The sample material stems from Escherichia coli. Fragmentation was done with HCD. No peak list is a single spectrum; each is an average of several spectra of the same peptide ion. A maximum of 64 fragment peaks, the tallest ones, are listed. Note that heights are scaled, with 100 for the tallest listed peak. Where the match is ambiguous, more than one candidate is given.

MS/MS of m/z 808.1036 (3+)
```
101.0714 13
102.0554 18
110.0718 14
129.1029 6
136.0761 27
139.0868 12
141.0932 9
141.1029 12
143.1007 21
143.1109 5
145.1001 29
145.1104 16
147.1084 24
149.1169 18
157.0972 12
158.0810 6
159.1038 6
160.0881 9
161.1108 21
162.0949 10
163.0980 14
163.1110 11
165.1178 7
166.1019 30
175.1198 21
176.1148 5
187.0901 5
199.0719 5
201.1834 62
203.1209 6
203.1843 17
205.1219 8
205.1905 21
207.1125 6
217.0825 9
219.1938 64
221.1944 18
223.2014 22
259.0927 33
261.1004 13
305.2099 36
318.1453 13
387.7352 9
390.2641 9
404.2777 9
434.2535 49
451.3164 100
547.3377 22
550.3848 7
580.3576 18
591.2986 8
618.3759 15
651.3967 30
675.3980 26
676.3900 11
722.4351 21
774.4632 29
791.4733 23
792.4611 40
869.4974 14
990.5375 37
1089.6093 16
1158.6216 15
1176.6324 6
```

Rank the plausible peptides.
[+304.2054]-ELAGVSEVSFTEFAAEK[+304.2054], confident

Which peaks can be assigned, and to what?
* 102.0554 = imm E
* 305.2099 = whole tag
* 434.2535 = b1
* 451.3164 = y1
* 547.3377 = b2
* 580.3576 = y2
* 618.3759 = b3
* 651.3967 = y3
* 675.3980 = b4
* 676.3900 = b4 13C
* 722.4351 = y4
* 774.4632 = b5
* 869.4974 = y5
* 990.5375 = b7
* 1089.6093 = b8
* 1158.6216 = b9-H2O
* 1176.6324 = b9

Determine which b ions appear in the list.
b1, b2, b3, b4, b5, b7, b8 and b9.